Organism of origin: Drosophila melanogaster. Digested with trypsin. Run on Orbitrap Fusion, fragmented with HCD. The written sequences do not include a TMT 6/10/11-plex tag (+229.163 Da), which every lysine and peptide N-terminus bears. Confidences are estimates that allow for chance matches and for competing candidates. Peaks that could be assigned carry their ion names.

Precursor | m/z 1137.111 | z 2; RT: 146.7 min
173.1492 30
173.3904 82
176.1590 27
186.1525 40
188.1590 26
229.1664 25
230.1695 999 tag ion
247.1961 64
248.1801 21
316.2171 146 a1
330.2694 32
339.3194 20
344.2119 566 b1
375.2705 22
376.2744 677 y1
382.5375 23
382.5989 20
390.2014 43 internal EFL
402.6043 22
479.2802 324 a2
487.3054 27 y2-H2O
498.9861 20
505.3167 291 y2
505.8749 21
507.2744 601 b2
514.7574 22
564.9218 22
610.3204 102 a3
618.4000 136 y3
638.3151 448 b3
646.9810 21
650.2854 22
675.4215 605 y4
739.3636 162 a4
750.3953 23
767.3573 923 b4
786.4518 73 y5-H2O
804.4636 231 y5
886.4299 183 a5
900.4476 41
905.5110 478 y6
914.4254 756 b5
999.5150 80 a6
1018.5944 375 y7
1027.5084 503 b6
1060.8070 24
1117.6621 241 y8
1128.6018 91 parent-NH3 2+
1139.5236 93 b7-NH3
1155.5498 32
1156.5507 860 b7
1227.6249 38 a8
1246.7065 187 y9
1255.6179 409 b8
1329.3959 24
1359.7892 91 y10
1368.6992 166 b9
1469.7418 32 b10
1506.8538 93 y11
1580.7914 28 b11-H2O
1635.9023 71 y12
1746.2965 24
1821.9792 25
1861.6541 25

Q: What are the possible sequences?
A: NYMEFLEVLTEGLEK (confidence 0.99)

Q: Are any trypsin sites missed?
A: No missed sites.